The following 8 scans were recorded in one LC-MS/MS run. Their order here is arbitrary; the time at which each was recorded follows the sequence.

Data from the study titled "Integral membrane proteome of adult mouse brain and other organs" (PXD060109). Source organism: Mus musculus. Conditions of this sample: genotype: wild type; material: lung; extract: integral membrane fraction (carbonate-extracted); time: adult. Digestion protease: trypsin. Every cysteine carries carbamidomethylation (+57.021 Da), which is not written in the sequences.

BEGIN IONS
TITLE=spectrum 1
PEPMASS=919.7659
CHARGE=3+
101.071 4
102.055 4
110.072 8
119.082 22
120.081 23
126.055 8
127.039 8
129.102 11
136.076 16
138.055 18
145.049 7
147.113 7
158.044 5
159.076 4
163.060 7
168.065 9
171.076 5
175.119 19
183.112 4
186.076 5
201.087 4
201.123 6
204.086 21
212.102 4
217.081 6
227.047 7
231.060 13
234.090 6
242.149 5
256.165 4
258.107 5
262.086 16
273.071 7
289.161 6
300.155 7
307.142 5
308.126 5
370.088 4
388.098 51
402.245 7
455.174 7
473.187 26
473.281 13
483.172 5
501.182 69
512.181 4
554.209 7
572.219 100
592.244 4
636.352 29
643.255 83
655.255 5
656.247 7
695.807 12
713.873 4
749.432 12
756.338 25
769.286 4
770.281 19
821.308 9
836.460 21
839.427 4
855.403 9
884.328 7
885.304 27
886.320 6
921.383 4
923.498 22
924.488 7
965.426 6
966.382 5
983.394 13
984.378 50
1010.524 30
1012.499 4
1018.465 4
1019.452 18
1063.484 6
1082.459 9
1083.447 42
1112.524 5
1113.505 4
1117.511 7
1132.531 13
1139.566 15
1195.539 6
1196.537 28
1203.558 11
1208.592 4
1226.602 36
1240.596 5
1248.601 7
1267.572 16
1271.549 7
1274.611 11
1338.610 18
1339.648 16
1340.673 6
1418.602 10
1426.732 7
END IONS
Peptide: TCSASDIHIDNGFLSESSSIYALNR
Match confidence: almost certain
Assignments: 175.119 [y1]; 289.161 [y2]; 402.245 [y3]; 473.281 [y4]; 636.352 [y5]; 749.432 [y6]; 836.460 [y7]; 923.498 [y8]; 1010.524 [y9]; 1139.566 [y10]; 1226.602 [y11]; 1248.601 [y23++]; 262.086 [b2]; 1271.549 [b12]; 1418.602 [b13]; 1208.592 [y11-H2O]; 1082.459 [b10-H2O]; 234.090 [a2]; 102.055 [imm. E]; 110.072 [imm. H]; 120.081 [imm. F]; 136.076 [imm. Y]
Eluted at 118.0 min

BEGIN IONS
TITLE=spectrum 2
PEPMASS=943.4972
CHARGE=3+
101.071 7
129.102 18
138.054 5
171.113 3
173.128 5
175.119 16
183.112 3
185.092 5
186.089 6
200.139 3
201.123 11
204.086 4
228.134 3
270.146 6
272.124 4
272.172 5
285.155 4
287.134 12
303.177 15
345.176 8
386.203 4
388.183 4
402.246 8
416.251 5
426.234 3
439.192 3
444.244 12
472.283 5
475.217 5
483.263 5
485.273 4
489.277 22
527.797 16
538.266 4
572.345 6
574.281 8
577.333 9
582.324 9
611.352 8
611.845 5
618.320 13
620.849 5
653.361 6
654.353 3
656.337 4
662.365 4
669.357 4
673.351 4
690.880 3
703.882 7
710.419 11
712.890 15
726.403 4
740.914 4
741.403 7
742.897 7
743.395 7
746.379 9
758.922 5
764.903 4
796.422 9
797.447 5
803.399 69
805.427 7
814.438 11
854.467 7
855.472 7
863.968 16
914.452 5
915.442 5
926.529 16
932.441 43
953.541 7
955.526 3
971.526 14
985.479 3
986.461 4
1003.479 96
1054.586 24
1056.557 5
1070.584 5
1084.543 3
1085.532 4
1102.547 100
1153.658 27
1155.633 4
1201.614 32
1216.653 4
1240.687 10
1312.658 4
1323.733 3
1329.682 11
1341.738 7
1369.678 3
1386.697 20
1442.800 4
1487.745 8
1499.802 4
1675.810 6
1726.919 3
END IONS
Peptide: VTSGVKPSGLQVSTTGQVVAEGQESVQR
Match confidence: almost certain
Assignments: 175.119 [y1]; 303.177 [y2]; 402.246 [y3]; 489.277 [y4]; 618.320 [y5]; 746.379 [y6]; 803.399 [y7]; 932.441 [y8]; 1003.479 [y9]; 1102.547 [y10]; 1201.614 [y11]; 1329.682 [y12]; 1386.697 [y13]; 1487.745 [y14]; 1675.810 [y16]; 201.123 [b2]; 345.176 [b4]; 444.244 [b5]; 572.345 [b6]; 926.529 [b10]; 1054.586 [b11]; 527.797 [b11++]; 1153.658 [b12]; 577.333 [b12++]; 1240.687 [b13]; 620.849 [b13++]; 1341.738 [b14]; 1499.802 [b16]; 814.438 [b17++]; 1726.919 [b18]; 863.968 [b18++]; 986.461 [y9-NH3]; 1084.543 [y10-H2O]; 1312.658 [y12-NH3]; 656.337 [y12-H2O++]; 1369.678 [y13-NH3]; 183.112 [b2-H2O]; 270.146 [b3-H2O]; 426.234 [b5-H2O]; 796.422 [b9-NH3]; 611.845 [b13-H2O++]; 1323.733 [b14-H2O]; 662.365 [b14-H2O++]; 712.890 [b15-H2O++]; 741.403 [b16-H2O++]; 805.427 [b17-H2O++]; 173.128 [a2]; 416.251 [a5]; 171.113 [internal-GL]; 185.092 [internal-PS]; 186.089 [internal-GQ]; 200.139 [internal-QV-CO]; 228.134 [internal-QV]; 285.155 [internal-GQV]; 287.134 [internal-TGQ]; 386.203 [internal-SGLQ]; 388.183 [internal-TTGQ]; 582.324 [internal-PSGLQV]; 101.071 [imm. Q]
Eluted at 79.1 min

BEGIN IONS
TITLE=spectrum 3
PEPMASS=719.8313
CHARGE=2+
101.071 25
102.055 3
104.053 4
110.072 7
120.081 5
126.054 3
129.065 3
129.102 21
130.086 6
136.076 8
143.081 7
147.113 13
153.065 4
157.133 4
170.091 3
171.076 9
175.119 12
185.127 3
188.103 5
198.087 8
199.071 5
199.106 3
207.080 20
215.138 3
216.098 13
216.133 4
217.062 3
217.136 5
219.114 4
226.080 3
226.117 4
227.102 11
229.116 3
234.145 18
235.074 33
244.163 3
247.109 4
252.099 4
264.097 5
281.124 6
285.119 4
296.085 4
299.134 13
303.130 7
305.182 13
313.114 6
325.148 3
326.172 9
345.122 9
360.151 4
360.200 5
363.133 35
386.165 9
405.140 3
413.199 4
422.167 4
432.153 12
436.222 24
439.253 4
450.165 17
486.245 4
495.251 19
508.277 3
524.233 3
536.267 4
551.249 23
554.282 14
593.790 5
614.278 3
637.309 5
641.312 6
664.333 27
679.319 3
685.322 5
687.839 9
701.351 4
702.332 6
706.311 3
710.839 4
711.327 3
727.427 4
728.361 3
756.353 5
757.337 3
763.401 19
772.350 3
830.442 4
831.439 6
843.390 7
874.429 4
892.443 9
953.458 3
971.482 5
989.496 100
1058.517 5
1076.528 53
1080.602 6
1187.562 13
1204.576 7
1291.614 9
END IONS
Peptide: M[+15.9949]SQSPEVLDMASK
Match confidence: almost certain
Assignments: 147.113 [y1]; 234.145 [y2]; 305.182 [y3]; 436.222 [y4]; 551.249 [y5]; 664.333 [y6]; 763.401 [y7]; 892.443 [y8]; 989.496 [y9]; 495.251 [y9++]; 1076.528 [y10]; 1204.576 [y11]; 1291.614 [y12]; 235.074 [b2]; 363.133 [b3]; 450.165 [b4]; 129.102 [y1-H2O]; 130.086 [y1-NH3]; 216.133 [y2-H2O]; 874.429 [y8-H2O]; 971.482 [y9-H2O]; 486.245 [y9-H2O++]; 1058.517 [y10-H2O]; 1187.562 [y11-NH3]; 593.790 [y11-H2O++]; 637.309 [y12-H2O++]; 171.076 [b2-CH4SO]; 217.062 [b2-H2O]; 299.134 [b3-CH4SO]; 345.122 [b3-H2O]; 386.165 [b4-CH4SO]; 432.153 [b4-H2O]; 711.327 [b7-CH4SO]; 207.080 [a2]; 422.167 [a4]; 188.103 [internal-SQ-CO]; 198.087 [internal-SQ-H2O]; 199.106 [internal-PE-CO]; 216.098 [internal-SQ]; 227.102 [internal-PE]; 229.116 [internal-EV]; 285.119 [internal-SQS-H2O]; 303.130 [internal-SQS]; 326.172 [internal-PEV]; 405.140 [internal-DMAS]; 413.199 [internal-SPEV]; 439.253 [internal-PEVL]; 554.282 [internal-PEVLD]; 685.322 [internal-PEVLDM]; 101.071 [imm. Q]; 102.055 [imm. E]; 104.053 [imm. M]
Eluted at 69.1 min

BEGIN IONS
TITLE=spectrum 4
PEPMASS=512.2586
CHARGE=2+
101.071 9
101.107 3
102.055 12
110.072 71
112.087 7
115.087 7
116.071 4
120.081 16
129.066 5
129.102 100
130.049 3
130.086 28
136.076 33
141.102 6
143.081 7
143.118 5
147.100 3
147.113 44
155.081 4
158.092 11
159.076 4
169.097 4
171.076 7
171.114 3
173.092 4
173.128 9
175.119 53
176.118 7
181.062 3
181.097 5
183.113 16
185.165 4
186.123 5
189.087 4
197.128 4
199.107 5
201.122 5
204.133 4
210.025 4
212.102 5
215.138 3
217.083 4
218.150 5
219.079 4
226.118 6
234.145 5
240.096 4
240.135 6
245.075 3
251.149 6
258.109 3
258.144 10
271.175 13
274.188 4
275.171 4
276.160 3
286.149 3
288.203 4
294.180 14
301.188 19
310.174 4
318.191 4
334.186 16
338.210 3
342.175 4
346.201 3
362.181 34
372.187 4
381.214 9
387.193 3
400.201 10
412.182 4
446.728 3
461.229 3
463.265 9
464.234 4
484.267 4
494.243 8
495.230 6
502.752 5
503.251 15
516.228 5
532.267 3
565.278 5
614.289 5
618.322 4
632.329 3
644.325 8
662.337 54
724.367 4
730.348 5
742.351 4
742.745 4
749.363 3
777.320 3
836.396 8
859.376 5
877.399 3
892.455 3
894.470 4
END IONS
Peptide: [-17.0265]-QLHPTSTEK
Match confidence: almost certain
Assignments: 147.113 [y1]; 276.160 [y2]; 464.234 [y4]; 565.278 [y5]; 662.337 [y6]; 400.201 [y7++]; 362.181 [b3]; 877.399 [b8]; 129.102 [y1-H2O]; 130.086 [y1-NH3]; 258.144 [y2-H2O]; 644.325 [y6-H2O]; 894.470 [y8-H2O]; 730.348 [b7-H2O]; 197.128 [a2]; 334.186 [a3]; 503.251 [parent-H2O++]; 516.228 [internal-PTSTE]; 101.071 [imm. Q]; 101.107 [imm. K]; 102.055 [imm. E]; 110.072 [imm. H]
Eluted at 32.0 min

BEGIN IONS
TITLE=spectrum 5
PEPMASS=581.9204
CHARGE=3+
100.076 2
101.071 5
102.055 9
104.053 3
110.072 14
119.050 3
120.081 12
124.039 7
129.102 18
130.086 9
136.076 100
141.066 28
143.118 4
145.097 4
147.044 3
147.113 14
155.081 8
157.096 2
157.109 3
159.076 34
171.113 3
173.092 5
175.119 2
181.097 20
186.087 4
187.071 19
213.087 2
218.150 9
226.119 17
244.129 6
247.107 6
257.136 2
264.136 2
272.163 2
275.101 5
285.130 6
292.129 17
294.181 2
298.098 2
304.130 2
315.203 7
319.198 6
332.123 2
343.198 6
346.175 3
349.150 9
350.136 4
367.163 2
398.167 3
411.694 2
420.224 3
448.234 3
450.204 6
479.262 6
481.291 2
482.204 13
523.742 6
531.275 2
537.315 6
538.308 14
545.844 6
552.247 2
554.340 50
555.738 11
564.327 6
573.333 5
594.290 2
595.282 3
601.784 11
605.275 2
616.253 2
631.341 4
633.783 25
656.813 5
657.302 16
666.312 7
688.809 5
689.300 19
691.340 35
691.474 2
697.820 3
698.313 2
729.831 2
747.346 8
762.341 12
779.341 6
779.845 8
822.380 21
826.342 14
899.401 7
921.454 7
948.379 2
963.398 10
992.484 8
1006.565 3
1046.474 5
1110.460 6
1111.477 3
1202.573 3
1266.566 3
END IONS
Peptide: GEYQGVFHCAM[+15.9949]ETAK
Match confidence: almost certain
Assignments: 147.113 [y1]; 218.150 [y2]; 319.198 [y3]; 448.234 [y4]; 595.282 [y5]; 666.312 [y6]; 826.342 [y7]; 963.398 [y8]; 482.204 [y8++]; 1110.460 [y9]; 555.738 [y9++]; 605.275 [y10++]; 1266.566 [y11]; 633.783 [y11++]; 697.820 [y12++]; 779.341 [y13++]; 187.071 [b2]; 350.136 [b3]; 129.102 [y1-H2O]; 130.086 [y1-NH3]; 531.275 [y5-CH4SO]; 762.341 [y7-CH4SO]; 899.401 [y8-CH4SO]; 450.204 [y8-CH4SO++]; 1046.474 [y9-CH4SO]; 523.742 [y9-CH4SO++]; 601.784 [y11-CH4SO++]; 688.809 [y12-H2O++]; 689.300 [y12-NH3++]; 747.346 [y13-CH4SO++]; 332.123 [b3-H2O]; 159.076 [a2]; 145.097 [internal-TA-CO]; 155.081 [internal-TA-H2O]; 157.096 [internal-GV]; 173.092 [internal-TA]; 186.087 [internal-QG]; 264.136 [internal-YQ-CO]; 292.129 [internal-YQ]; 298.098 [internal-HC]; 349.150 [internal-YQG]; 101.071 [imm. Q]; 102.055 [imm. E]; 104.053 [imm. M]; 110.072 [imm. H]; 120.081 [imm. F]; 136.076 [imm. Y]; 779.845 [y13++ isotope]
Eluted at 63.3 min

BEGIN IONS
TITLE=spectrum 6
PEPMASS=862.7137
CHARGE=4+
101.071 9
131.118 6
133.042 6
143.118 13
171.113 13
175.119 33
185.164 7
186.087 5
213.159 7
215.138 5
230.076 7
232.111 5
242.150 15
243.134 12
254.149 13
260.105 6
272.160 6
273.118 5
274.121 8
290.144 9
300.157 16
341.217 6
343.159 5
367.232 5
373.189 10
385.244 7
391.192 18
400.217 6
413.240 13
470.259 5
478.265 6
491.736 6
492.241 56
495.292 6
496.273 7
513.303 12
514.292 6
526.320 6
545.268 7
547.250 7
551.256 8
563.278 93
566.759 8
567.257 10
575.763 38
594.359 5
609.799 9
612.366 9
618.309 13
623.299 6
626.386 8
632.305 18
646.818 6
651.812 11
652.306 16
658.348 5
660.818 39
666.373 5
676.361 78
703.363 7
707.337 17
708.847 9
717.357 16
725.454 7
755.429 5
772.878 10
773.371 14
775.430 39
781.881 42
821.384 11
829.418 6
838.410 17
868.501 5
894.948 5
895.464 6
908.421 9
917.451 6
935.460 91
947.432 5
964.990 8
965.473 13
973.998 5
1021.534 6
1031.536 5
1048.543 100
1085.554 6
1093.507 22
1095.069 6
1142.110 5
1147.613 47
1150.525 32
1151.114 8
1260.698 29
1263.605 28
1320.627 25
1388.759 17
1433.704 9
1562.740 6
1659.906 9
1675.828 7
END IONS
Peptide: NDLAHGVNSGQGLGIEIIGTLQLVLCVLATTDR
Match confidence: almost certain
Assignments: 175.119 [y1]; 290.144 [y2]; 391.192 [y3]; 492.241 [y4]; 563.278 [y5]; 676.361 [y6]; 775.430 [y7]; 935.460 [y8]; 1048.543 [y9]; 1147.613 [y10]; 1260.698 [y11]; 1388.759 [y12]; 1659.906 [y15]; 230.076 [b2]; 343.159 [b3]; 551.256 [b5]; 707.337 [b7]; 821.384 [b8]; 908.421 [b9]; 1093.507 [b11]; 547.250 [b11++]; 1150.525 [b12]; 575.763 [b12++]; 1263.605 [b13]; 632.305 [b13++]; 1320.627 [b14]; 660.818 [b14++]; 1433.704 [b15]; 717.357 [b15++]; 1562.740 [b16]; 781.881 [b16++]; 1675.828 [b17]; 973.998 [b20++]; 1151.114 [b23++]; 273.118 [y2-NH3]; 545.268 [y5-H2O]; 658.348 [y6-H2O]; 917.451 [y8-H2O]; 947.432 [b10-H2O]; 566.759 [b12-H2O++]; 567.257 [b12-NH3++]; 623.299 [b13-H2O++]; 651.812 [b14-H2O++]; 652.306 [b14-NH3++]; 708.847 [b15-NH3++]; 772.878 [b16-H2O++]; 773.371 [b16-NH3++]; 829.418 [b17-H2O++]; 964.990 [b20-H2O++]; 965.473 [b20-NH3++]; 1021.534 [b21-H2O++]; 1085.554 [b22-H2O++]; 1142.110 [b23-H2O++]; 143.118 [internal-GL-CO]; 171.113 [internal-GL]; 185.164 [internal-LV-CO]; 186.087 [internal-GQ]; 213.159 [internal-LV]; 215.138 [internal-TL]; 232.111 [internal-CV-CO]; 242.150 [internal-LQ]; 243.134 [internal-IE]; 254.149 [internal-IGT-H2O]; 260.105 [internal-CV]; 272.160 [internal-IGT]; 274.121 [internal-LC]; 300.157 [internal-DLA]; 341.217 [internal-QLV]; 373.189 [internal-VLC]; 385.244 [internal-IIGT]; 400.217 [internal-GTLQ]; 413.240 [internal-LGIE]; 101.071 [imm. Q]; 133.042 [imm. C(cam)]
Eluted at 153.3 min

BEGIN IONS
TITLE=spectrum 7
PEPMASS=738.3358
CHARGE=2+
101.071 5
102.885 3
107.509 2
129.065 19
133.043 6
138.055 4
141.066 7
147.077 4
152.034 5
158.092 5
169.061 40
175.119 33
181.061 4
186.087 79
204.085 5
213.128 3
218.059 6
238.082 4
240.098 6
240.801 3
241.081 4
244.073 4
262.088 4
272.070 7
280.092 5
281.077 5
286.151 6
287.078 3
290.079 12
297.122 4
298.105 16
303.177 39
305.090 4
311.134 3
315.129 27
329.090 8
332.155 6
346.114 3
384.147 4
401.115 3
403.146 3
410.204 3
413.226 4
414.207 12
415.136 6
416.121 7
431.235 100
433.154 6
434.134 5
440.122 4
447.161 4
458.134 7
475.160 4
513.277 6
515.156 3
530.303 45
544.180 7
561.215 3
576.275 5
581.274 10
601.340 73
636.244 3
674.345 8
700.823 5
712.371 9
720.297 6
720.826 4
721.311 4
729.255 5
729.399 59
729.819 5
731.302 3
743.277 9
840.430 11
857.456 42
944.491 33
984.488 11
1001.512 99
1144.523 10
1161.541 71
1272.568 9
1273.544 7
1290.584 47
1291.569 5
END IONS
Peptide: GQECGSQQAVQQR
Match confidence: almost certain
Assignments: 175.119 [y1]; 303.177 [y2]; 431.235 [y3]; 530.303 [y4]; 601.340 [y5]; 729.399 [y6]; 857.456 [y7]; 944.491 [y8]; 1001.512 [y9]; 1161.541 [y10]; 581.274 [y10++]; 1290.584 [y11]; 186.087 [b2]; 315.129 [b3]; 475.160 [b4]; 286.151 [y2-NH3]; 413.226 [y3-H2O]; 414.207 [y3-NH3]; 513.277 [y4-NH3]; 712.371 [y6-NH3]; 840.430 [y7-NH3]; 984.488 [y9-NH3]; 1144.523 [y10-NH3]; 1272.568 [y11-H2O]; 700.823 [y12-H2O++]; 169.061 [b2-NH3]; 297.122 [b3-H2O]; 298.105 [b3-NH3]; 458.134 [b4-NH3]; 515.156 [b5-NH3]; 729.255 [b7-H2O]; 158.092 [a2]; 729.819 [parent-NH3++]; 218.059 [internal-CG]; 262.088 [internal-EC-CO]; 272.070 [internal-EC-H2O]; 290.079 [internal-EC]; 305.090 [internal-CGS]; 434.134 [internal-ECGS]; 101.071 [imm. Q]; 133.043 [imm. C(cam)]
Eluted at 23.1 min

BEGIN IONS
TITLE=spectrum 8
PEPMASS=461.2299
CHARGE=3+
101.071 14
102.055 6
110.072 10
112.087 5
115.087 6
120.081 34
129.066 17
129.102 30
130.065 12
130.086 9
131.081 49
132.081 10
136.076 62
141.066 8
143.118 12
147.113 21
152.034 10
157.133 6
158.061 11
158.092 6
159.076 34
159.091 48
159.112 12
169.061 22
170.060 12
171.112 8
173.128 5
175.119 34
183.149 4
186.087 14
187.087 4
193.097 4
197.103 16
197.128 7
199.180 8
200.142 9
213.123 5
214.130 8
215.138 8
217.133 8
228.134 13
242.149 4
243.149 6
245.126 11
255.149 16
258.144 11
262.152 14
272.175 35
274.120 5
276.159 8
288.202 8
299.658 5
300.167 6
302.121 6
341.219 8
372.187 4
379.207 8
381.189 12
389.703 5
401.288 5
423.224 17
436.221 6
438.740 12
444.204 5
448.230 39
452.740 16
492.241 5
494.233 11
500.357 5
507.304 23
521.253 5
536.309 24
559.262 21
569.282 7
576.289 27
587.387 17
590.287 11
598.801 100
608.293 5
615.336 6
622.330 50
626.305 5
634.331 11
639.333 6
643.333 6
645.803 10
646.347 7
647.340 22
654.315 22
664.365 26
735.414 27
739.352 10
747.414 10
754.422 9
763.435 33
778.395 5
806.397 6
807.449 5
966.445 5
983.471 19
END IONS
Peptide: GQGRPFYQWSR
Match confidence: almost certain
Assignments: 175.119 [y1]; 262.152 [y2]; 448.230 [y3]; 576.289 [y4]; 739.352 [y5]; 983.471 [y7]; 492.241 [y7++]; 598.801 [y9++]; 186.087 [b2]; 643.333 [b6]; 806.397 [b7]; 245.126 [y2-NH3]; 559.262 [y4-NH3]; 966.445 [y7-NH3]; 590.287 [y9-NH3++]; 654.315 [y10-NH3++]; 169.061 [b2-NH3]; 626.305 [b6-NH3]; 158.092 [a2]; 615.336 [a6]; 778.395 [a7]; 101.071 [imm. Q]; 112.087 [imm. R-NH3]; 120.081 [imm. F]; 136.076 [imm. Y]; 159.091 [imm. W]
Eluted at 70.3 min